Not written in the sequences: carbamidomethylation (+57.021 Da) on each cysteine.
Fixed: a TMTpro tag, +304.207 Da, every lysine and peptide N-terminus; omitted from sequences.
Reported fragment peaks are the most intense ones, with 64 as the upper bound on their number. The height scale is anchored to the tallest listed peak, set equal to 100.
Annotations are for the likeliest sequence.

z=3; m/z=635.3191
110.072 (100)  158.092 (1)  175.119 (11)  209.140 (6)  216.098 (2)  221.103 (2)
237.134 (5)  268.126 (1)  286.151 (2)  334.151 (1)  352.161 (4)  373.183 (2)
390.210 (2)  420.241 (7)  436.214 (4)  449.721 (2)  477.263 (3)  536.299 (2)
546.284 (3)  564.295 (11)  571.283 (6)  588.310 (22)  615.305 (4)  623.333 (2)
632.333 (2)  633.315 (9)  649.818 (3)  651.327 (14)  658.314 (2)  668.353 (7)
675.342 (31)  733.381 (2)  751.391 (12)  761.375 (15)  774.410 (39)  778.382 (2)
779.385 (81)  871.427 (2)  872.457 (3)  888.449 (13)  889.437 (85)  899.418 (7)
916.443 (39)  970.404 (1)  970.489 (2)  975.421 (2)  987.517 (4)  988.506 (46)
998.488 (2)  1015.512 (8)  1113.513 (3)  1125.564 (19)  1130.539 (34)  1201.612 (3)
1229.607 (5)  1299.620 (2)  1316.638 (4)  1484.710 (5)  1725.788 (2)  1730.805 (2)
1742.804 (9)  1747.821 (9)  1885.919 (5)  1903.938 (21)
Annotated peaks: 110.072 -> H immonium | 158.092 -> y1-NH3 | 175.119 -> y1 | 209.140 -> int. HV-CO | 216.098 -> int. SQ | 237.134 -> int. HV | 286.151 -> y2-NH3 | 352.161 -> int. HVD | 373.183 -> y3-NH3 | 390.210 -> y3 | 420.241 -> b1 | 436.214 -> y8-H2O++ | 449.721 -> b6-H2O++ | 477.263 -> b2 | 536.299 -> a3 | 546.284 -> b3-H2O | 564.295 -> b3 | 571.283 -> y5-NH3 | 588.310 -> y5 | 615.305 -> b9++ | 623.333 -> a4 | 633.315 -> b4-H2O | 649.818 -> b10-H2O++ | 651.327 -> b4 | 658.314 -> y6-NH3 | 675.342 -> y6 | 751.391 -> a5 | 761.375 -> b5-H2O | 774.410 -> y7 | 779.385 -> b5 | 871.427 -> y8-H2O | 888.449 -> a6 | 889.437 -> y8 | 899.418 -> b6-NH3 | 916.443 -> b6 | 970.489 -> y9-H2O | 987.517 -> a7 | 988.506 -> y9 | 998.488 -> b7-NH3 | 1015.512 -> b7 | 1113.513 -> b8-NH3 | 1125.564 -> y10 | 1130.539 -> b8 | 1201.612 -> a9 | 1229.607 -> b9 | 1299.620 -> b10-NH3 | 1316.638 -> b10 | 1484.710 -> y14 | 1903.938 -> p
Hits:
1. DGSSQHVDVSPTSQR (prob. 99%)
Elemental formula: C71[13C]7H127N23[15N]2O30; Calculated mass: 1902.9356 Da; Intensity explained: 93%; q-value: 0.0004; Protein: Aconitate hydratase, mitochondrial (ACO2, A0A9F2KV47); Precursor neutral mass: 1902.935 Da; Stretches of unproven order: P11-T12, S13-Q14

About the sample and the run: Organism of origin: Python bivittatus. Sample conditions: material: heart ventricle tissue; mixed: pooled feeding timepoints (TMT multiplex). Peptides were generated by digestion with trypsin. For these measurements the instrument was Q Exactive HF-X. Fragments with a clear isotope pattern were recalculated as singly charged ions.